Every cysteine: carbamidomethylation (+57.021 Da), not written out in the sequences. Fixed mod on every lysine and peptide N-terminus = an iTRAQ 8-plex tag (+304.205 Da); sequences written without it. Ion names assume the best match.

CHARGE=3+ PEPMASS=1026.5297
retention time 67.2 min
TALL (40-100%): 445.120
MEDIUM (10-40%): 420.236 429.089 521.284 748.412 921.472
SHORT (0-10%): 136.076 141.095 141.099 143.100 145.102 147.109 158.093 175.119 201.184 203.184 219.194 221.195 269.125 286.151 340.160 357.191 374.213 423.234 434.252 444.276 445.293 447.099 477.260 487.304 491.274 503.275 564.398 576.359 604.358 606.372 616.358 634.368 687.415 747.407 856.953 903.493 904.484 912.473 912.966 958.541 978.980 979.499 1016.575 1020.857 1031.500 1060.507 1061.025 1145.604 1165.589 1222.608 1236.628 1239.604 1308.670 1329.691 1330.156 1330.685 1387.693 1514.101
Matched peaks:
m/z 175.12: y(1) +R
m/z 374.21: y(3) +AQ
m/z 487.30: y(4) +L
m/z 687.42: y(6) +SL
m/z 903.49: y(8) +SE
m/z 1016.58: y(9) +I
m/z 1145.60: y(10) +E
m/z 1308.67: y(11) +Y
m/z 856.95: y(14)²⁺ +TFR
m/z 921.47: y(15)²⁺ +E
m/z 978.98: y(16)²⁺ +D
m/z 1060.51: y(17)²⁺ +Y
m/z 1165.59: y(19)²⁺ +PL
m/z 1222.61: y(20)²⁺ +N
m/z 1329.69: y(22)²⁺ +TI
m/z 420.24: b(1) +D
m/z 521.28: b(2) +T
m/z 634.37: b(3) +I
m/z 748.41: b(4) +N
m/z 958.54: b(6) +PL
m/z 1236.63: b(8) +YD
m/z 1031.50: b(14)²⁺
m/z 1239.60: b(18)²⁺
m/z 158.09: y(1)-NH3
m/z 286.15: y(2)-NH3
m/z 357.19: y(3)-NH3
m/z 912.47: y(15)-H2O²⁺
m/z 912.97: y(15)-NH3²⁺
m/z 503.28: b(2)-H2O
m/z 616.36: b(3)-H2O
m/z 606.37: a(3)
m/z 1020.86: precursor-NH3³⁺
m/z 136.08: Y immonium
m/z 904.48: y(8) isotope
m/z 979.50: y(16)²⁺ isotope
m/z 1061.03: y(17)²⁺ isotope
Leading candidate: DTINPLYDETFRYEISESLLAQR [99%]
Modified residues: only the fixed ones; Molecular formula: C130[13C]7H213N34[15N]O45; Error: +0.4 ppm; Cleavages seen: 17 of 22; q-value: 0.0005

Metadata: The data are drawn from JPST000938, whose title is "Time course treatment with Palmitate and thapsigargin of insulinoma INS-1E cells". The sample originates from Rattus rattus. The sample: material: INS-1E insulinoma cells; strain: INS-1E. The digest was prepared with trypsin. Spectra were acquired by HCD fragmentation; the instrument was LTQ Orbitrap Velos.